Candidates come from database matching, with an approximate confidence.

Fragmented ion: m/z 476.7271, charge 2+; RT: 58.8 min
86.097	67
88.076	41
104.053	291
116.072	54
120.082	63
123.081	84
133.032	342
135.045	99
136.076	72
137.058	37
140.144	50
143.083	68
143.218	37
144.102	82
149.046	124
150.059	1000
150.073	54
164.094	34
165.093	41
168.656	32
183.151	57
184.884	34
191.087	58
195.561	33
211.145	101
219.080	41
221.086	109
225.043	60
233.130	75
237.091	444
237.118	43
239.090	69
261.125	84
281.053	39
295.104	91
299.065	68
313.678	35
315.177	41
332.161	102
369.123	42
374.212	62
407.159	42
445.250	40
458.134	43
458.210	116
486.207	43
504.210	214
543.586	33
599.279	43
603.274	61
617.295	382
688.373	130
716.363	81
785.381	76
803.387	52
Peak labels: 150.06: y1, 237.09: y2, 211.15: b2, 374.21: b3, 445.25: b4, 617.30: b6, 716.36: b7, 803.39: b8, 219.08: y2-H2O, 599.28: b6-H2O, 785.38: b8-H2O, 183.15: a2, 688.37: a7, 233.13: internal PY-CO, 261.13: internal PY, 332.16: internal PYA, 407.16: internal YAGD, 504.21: internal PYAGD, 603.27: internal PYAGDV, 86.10: imm(L/I), 104.05: imm(M), 136.08: imm(Y)
Interpretation: LPYAGDVSM
Probability: 0.99
Other contenders: -
Modified residues: none
Formula: C42H65N9O14S
Theoretical neutral mass: 951.4372 Da
Precursor mass error: +2.6 ppm
Matched intensity: 62%
Bond coverage: 6 of 8
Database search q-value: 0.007
Source protein: Plasminogen activator inhibitor 2 (SERPINB2, P05120)
Taxon: Homo sapiens
Residues whose order the peaks leave open: L1-P2, G5-D6

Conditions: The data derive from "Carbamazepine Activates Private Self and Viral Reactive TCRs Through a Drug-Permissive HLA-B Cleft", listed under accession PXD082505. Species sampled: Homo sapiens. The study asks whether carbamazepine changes the HLA class I peptide repertoire of risk and non-risk HLA-B alleles, as part of explaining allele- and T-cell receptor-dependent carbamazepine hypersensitivity. Monoallelic 721.221 cells expressing HLA-B*15:02, HLA-B*57:01, HLA-B*58:01 or a B*58:01 T45M/E46A mutant were cultured without drug, with carbamazepine or with abacavir. Their HLA-bound peptides were profiled by immunopeptidomics (MAPPs). Recorded for this sample: strain: 721.221 B-lymphoblastoid cell line (monoallelic HLA); material: cells; genotype: HLA-B*15:02; treatment: no drug; extract: HLA class I-bound peptides (W6/32 immunoprecipitation, acid elution). Peptides analyzed as is, no protease digest. Instrument: Orbitrap Fusion, HCD.